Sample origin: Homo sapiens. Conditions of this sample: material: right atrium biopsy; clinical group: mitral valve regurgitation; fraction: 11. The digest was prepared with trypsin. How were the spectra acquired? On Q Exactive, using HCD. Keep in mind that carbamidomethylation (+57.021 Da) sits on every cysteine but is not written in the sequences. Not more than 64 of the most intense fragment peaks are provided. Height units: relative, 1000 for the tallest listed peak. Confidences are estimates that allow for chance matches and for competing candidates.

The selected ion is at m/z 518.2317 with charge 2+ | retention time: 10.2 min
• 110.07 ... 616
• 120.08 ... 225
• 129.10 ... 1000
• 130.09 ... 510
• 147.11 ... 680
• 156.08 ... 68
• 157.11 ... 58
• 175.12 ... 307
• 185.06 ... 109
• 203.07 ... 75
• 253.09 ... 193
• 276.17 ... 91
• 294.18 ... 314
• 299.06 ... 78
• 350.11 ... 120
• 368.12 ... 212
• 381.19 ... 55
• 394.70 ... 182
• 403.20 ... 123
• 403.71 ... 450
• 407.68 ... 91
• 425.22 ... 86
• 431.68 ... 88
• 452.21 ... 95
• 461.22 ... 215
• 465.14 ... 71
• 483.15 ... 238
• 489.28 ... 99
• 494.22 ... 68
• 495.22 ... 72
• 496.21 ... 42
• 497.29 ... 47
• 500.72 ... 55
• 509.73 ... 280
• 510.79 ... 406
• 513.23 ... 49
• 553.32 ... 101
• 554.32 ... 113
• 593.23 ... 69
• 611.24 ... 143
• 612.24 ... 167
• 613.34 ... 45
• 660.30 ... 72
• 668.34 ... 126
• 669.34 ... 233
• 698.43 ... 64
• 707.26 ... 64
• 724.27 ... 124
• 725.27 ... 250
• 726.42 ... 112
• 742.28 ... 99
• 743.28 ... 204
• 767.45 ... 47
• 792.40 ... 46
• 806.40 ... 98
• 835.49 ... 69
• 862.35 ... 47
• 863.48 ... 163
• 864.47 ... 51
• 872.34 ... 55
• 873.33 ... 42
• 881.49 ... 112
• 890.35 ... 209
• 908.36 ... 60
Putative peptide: DDHDKMFK 99%
Mods: none
Error: -0.3 ppm
Matched intensity: 51%
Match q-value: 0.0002
Neutral mass: 1034.449 Da
Fragment annotation: 110.07 [imm H]; 120.08 [imm F]; 129.10 [y1-H2O]; 130.09 [y1-NH3]; 147.11 [y1]; 203.07 [a2]; 253.09 [DH internal]; 276.17 [y2-H2O]; 294.18 [y2]; 350.11 [b3-H2O]; 368.12 [b3]; 381.19 [HDK internal]; 403.20 [y6^2+]; 425.22 [y3]; 465.14 [b4-H2O]; 483.15 [b4]; 496.21 [DHDK internal]; 553.32 [y4]; 593.23 [b5-H2O]; 611.24 [b5]; 668.34 [y5]; 724.27 [b6-H2O]; 742.28 [b6]